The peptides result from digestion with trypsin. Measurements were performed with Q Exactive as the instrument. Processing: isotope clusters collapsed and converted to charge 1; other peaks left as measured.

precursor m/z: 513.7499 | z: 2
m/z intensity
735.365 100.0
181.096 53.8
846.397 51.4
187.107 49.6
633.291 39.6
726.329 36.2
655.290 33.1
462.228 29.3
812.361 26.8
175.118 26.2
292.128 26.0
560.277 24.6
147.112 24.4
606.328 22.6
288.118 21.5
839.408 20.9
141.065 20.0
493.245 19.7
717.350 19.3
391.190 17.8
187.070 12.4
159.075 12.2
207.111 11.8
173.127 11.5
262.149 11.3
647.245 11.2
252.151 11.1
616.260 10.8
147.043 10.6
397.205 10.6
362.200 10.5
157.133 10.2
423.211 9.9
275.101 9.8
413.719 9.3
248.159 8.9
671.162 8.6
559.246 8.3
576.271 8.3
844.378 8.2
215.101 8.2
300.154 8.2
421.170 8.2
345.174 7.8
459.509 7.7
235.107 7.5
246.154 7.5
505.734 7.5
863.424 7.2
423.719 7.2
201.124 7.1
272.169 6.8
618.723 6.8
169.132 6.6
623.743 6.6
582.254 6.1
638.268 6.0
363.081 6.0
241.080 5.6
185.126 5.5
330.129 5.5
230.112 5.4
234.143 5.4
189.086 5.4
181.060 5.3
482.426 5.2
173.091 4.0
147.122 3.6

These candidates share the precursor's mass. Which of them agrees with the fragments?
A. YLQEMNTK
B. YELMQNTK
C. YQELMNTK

C, i.e. YQELMNTK. How many b and y ions does each candidate match? 5 for A, 4 for B and 9 for C.

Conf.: secure, 99%
Identified fragments:
147.112	y1+
248.159	y2+
275.101	b2-NH3+
292.128	b2+
345.174	y3-NH3+
362.200	y3+
421.170	b3+
423.211	y7-H2O++
493.245	y4+
606.328	y5+
717.350	y6-H2O+
735.365	y6+
846.397	y7-NH3+
863.424	y7+